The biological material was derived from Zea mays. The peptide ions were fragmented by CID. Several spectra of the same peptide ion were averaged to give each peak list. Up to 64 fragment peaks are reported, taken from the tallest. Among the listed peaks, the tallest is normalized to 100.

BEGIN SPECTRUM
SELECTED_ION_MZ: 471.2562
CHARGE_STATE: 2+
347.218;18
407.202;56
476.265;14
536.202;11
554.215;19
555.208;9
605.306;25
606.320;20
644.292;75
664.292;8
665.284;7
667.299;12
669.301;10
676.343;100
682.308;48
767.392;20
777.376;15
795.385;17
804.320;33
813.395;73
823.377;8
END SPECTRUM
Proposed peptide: KHAEESLK (prob. 0.99)
Modifications: none
Molecular formula: C40H68N12O14
Calculated monoisotopic mass: 940.4978 Da
Share of listed intensity explained: 67%
Cleavages seen: 7 of 7
Labelled peaks:
| m/z | ion |
|---|---|
| 347.218 | y3 |
| 476.265 | y4 |
| 605.306 | y5 |
| 676.343 | y6 |
| 813.395 | y7 |
| 407.202 | y7(2+) |
| 682.308 | b6 |
| 795.385 | b7 |
| 664.292 | b6-18 |
| 665.284 | b6-17 |
| 777.376 | b7-18 |
| 767.392 | a7 |